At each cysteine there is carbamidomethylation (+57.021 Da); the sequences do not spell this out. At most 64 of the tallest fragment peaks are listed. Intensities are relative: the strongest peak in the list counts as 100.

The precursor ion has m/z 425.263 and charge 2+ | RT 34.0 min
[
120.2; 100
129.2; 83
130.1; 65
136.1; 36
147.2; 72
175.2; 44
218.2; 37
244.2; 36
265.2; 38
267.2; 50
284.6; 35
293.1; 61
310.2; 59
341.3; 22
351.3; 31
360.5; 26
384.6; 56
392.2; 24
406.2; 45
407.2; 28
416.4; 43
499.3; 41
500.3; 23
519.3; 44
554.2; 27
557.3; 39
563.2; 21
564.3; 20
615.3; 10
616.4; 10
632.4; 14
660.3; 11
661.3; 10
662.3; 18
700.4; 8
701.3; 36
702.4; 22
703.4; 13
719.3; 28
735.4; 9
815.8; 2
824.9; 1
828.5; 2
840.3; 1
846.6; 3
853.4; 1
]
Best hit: (+26)-EHILLAK
Conf.: likely
Runners-up: none close
Measured neutral mass: 848.511 Da
Marked peaks:
[
120.2; 100 (?)
129.2; 83 (y_1-H2O)
130.1; 65 (?)
136.1; 36 (?)
147.2; 72 (y_1)
175.2; 44 (?)
218.2; 37 (y_2)
244.2; 36 (?)
265.2; 38 (a_2)
267.2; 50 (?)
284.6; 35 (?)
293.1; 61 (b_2)
310.2; 59 (?)
341.3; 22 (?)
351.3; 31 (?)
360.5; 26 (?)
384.6; 56 (?)
392.2; 24 (?)
406.2; 45 (b_3)
407.2; 28 (?)
416.4; 43 (precursor-H2O^2+)
499.3; 41 (?)
500.3; 23 (?)
519.3; 44 (b_4)
554.2; 27 (?)
557.3; 39 (y_5)
563.2; 21 (?)
564.3; 20 (?)
615.3; 10 (?)
616.4; 10 (?)
632.4; 14 (b_5)
660.3; 11 (?)
661.3; 10 (?)
662.3; 18 (?)
700.4; 8 (?)
701.3; 36 (?)
702.4; 22 (?)
703.4; 13 (?)
719.3; 28 (?)
735.4; 9 (?)
815.8; 2 (?)
824.9; 1 (?)
828.5; 2 (?)
840.3; 1 (?)
846.6; 3 (?)
853.4; 1 (?)
]

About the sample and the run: Organism: Arabidopsis thaliana. The sample: material: seedlings; time: 10 days old. Protease for the digest: trypsin. Mass spectrometer used: Orbitrap Fusion. Fragments were measured at unit resolution, so match them within 0.5 m/z.